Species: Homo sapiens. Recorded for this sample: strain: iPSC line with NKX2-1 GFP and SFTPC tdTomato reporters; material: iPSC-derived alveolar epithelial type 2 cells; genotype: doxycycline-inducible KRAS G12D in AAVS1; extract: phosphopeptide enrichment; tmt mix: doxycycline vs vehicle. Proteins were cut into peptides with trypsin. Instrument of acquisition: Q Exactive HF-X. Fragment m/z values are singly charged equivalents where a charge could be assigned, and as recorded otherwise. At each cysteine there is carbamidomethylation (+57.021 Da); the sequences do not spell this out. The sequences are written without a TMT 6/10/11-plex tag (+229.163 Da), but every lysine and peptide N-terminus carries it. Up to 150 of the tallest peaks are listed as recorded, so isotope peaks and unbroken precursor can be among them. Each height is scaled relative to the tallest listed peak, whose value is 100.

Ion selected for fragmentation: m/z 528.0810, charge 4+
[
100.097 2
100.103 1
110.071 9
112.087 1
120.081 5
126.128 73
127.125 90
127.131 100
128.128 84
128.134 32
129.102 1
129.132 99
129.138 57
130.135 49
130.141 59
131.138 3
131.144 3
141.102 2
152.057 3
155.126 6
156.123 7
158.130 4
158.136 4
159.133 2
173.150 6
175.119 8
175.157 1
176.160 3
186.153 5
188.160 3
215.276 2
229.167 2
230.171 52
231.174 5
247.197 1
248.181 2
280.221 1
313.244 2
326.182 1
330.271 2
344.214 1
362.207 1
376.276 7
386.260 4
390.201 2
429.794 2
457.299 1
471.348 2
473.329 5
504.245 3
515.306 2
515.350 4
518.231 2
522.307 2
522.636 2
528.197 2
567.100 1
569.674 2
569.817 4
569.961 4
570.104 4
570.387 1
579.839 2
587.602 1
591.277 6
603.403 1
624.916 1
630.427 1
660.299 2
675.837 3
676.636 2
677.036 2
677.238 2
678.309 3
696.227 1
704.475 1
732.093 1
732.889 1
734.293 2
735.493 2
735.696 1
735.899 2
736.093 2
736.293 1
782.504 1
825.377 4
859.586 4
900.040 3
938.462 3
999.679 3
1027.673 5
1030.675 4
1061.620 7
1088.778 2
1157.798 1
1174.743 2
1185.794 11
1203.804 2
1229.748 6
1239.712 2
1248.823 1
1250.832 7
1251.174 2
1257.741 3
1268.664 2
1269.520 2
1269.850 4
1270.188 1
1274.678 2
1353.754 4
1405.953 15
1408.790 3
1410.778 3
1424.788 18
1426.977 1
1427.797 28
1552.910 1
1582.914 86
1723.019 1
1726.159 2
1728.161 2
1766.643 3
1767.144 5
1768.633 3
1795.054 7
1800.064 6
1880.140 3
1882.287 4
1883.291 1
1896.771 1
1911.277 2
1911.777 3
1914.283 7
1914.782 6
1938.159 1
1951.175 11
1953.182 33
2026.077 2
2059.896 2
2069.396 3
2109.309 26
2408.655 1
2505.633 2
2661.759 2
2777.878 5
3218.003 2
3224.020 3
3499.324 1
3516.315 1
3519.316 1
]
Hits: {"CNSLPAKFKK": "90%"}
Theoretical neutral mass: 2108.2951 Da
Precursor mass error: -0.1 ppm
Matched intensity: 60%
Bonds covered: 5 of 9
Protein match: Vacuolar protein sorting-associated protein 29 (VPS29, Q9UBQ0)
Residues: 15-24
Protein's organism: Homo sapiens
Precursor neutral mass: 2108.295 Da
Order not fixed by the main ion series: P5-K9
What each peak is:
* 120.08 = imm. F
* 126.13 = reporter
* 127.13 = reporter
* 127.13 = reporter
* 128.13 = reporter
* 128.13 = reporter
* 129.13 = reporter
* 129.14 = reporter
* 130.14 = reporter
* 130.14 = reporter
* 131.14 = reporter
* 131.14 = reporter
* 230.17 = intact tag
* 231.17 = intact tag 13C
* 362.21 = a1
* 376.28 = y1
* 390.20 = b1
* 504.25 = b2
* 591.28 = b3
* 1405.95 = y6
* 2109.31 = precursor